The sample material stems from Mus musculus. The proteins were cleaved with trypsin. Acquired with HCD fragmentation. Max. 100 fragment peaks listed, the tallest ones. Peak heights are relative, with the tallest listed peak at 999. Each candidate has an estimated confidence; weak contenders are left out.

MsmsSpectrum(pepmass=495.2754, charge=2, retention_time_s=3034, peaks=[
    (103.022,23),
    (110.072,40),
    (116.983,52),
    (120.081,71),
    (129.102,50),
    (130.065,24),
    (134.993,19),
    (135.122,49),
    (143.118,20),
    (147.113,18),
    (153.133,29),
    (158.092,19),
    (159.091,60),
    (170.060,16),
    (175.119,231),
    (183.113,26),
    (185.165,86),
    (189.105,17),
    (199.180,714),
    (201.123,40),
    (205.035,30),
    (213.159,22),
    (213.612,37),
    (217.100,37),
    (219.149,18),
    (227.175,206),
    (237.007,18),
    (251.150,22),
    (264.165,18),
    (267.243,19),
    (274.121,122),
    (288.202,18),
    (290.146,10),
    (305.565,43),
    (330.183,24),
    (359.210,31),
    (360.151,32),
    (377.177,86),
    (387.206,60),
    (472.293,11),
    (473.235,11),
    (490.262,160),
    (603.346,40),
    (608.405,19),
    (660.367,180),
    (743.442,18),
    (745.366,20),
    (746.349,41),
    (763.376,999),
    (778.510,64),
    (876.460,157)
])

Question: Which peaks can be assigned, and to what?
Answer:
| m/z | ion |
|---|---|
| 158.09 | y1-17 |
| 159.09 | W immonium |
| 175.12 | y1 |
| 274.12 | b2 |
| 290.15 | y2 |
| 359.21 | a3 |
| 360.15 | y3-17 |
| 377.18 | y3 |
| 387.21 | b3 |
| 473.24 | y4-17 |
| 490.26 | y4 |
| 603.35 | y5 |

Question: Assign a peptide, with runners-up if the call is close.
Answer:
- WSLLLSDR | 98%

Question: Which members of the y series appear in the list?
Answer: y1, y2, y3, y4 and y5.

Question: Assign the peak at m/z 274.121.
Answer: The m/z 274.121 peak is b2, meaning the first 2 residues (WS), charge 1+.

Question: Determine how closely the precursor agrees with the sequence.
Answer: Calculated m/z: 495.2744; error: +2.1 ppm.

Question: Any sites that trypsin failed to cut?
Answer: No.